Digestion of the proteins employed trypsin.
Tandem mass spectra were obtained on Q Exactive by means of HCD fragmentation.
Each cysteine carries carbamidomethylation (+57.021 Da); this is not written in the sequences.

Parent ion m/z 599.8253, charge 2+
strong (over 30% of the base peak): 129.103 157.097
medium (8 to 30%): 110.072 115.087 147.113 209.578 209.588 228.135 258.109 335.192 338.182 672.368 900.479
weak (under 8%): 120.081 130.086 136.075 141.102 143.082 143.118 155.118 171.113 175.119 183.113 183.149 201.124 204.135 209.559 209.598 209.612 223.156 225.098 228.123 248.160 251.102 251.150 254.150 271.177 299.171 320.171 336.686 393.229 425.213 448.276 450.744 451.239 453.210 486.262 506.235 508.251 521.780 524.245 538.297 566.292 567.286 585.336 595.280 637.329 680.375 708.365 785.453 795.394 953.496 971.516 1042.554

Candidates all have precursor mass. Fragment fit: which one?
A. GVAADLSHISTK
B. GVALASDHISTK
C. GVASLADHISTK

A, sequence GVAADLSHISTK.

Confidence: near certain
Ion assignments: imm. H 110.072; internal AA-CO 115.087; a2 129.103; y1-NH3 130.086; internal AA 143.082; internal VA-CO 143.118; y1 147.113; b2 157.097; internal VA 171.113; internal LS-H2O 183.113; internal LS 201.124; internal HI-CO 223.156; internal SH 225.098; b3 228.135; y2 248.160; internal HI 251.150; internal AAD 258.109; a4 271.177; b4 299.171; internal LSH-H2O 320.171; y3 335.192; y6^2 336.686; internal LSH 338.182; y7^2 393.229; internal SHIS 425.213; y4 448.276; y8^2 450.744; internal DLSH 453.210; y9^2 486.262; y10^2 521.780; y5 585.336; y6 672.368; y7 785.453; y8 900.479; y9 971.516; y10 1042.554